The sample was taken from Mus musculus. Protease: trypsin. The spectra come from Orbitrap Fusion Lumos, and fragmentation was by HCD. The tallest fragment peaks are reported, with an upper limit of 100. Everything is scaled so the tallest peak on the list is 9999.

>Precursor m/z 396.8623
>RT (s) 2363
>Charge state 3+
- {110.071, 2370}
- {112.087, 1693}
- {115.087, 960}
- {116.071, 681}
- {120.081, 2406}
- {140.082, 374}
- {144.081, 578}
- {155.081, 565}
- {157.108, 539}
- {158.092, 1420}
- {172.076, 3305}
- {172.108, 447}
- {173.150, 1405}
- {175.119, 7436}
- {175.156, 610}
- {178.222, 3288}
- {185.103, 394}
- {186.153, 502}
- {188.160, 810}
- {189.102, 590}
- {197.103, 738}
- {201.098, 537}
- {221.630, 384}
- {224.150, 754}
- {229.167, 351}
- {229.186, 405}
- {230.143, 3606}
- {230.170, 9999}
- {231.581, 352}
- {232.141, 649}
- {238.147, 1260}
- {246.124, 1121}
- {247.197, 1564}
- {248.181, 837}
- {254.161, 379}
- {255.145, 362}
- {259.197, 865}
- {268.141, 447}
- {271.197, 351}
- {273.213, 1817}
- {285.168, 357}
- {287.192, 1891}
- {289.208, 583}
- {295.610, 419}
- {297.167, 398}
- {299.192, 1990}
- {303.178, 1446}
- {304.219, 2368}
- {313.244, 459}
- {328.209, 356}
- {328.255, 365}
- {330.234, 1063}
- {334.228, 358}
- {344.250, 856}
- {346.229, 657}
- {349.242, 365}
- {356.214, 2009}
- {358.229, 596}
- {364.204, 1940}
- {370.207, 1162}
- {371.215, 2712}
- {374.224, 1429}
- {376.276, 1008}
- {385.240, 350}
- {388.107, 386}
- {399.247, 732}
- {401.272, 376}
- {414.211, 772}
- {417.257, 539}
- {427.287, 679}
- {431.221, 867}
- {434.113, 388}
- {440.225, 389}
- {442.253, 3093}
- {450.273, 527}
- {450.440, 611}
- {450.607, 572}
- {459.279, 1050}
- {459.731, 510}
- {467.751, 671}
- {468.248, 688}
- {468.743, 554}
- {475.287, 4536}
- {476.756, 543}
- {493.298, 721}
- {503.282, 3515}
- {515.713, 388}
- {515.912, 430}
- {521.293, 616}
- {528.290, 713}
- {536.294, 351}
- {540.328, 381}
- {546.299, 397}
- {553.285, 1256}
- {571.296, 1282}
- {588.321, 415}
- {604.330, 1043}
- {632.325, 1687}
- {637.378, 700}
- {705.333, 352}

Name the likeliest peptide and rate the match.
[TMT6plex]-GS[Phospho]FEAGRR (confidence 0.99)

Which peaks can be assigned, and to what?
y1 175.119; y4 459.279; y4^2+ 230.143; y5 588.321; b1 287.192; y1-H2O 157.108; y1-NH3 158.092; y3-NH3 371.215; y4-NH3 442.253; y4-NH3^2+ 221.630; y5-NH3 571.296; b2-H3PO4 356.214; b3-H3PO4 503.282; b4-H3PO4 632.325; a1 259.197; precursor-H3PO4^3+ 364.204; AGR internal 285.168; EAGR internal 414.211; Imm-R-NH3 112.087; Imm-F 120.081; cleaved tag 230.170

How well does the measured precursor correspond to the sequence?
By calculation the m/z is 396.8623, which means an error of 0.0 ppm.